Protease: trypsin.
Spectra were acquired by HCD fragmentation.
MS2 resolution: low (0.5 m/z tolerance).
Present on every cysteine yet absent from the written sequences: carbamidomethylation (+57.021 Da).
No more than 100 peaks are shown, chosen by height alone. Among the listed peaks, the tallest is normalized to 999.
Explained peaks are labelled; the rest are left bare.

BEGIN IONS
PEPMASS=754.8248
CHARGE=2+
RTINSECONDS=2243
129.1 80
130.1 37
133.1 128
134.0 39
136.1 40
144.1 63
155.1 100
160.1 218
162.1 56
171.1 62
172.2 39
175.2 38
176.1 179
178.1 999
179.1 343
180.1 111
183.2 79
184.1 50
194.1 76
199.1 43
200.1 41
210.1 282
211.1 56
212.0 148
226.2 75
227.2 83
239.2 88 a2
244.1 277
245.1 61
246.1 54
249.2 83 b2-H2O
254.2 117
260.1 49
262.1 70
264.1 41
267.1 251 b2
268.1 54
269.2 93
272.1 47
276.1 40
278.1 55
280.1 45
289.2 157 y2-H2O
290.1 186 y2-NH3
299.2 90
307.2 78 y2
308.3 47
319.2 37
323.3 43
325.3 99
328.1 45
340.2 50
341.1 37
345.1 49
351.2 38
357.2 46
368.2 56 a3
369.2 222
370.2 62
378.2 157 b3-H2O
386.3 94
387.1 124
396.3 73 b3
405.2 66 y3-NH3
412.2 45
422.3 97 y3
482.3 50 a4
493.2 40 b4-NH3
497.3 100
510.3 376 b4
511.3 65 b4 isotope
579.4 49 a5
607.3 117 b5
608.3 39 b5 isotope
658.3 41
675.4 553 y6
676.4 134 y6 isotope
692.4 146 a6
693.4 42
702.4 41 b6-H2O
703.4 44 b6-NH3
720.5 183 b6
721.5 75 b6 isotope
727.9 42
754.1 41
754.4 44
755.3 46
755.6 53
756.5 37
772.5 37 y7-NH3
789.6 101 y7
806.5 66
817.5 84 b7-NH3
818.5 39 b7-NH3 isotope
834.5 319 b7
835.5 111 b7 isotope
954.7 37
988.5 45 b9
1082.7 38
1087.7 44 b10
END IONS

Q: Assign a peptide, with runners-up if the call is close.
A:
1) HEENPINPGVDQC	99%

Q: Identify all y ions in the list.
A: y2, y3, y6 and y7.

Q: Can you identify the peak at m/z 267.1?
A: It is b2 at m/z 267.1: the first 2 residues (HE), charge 1+.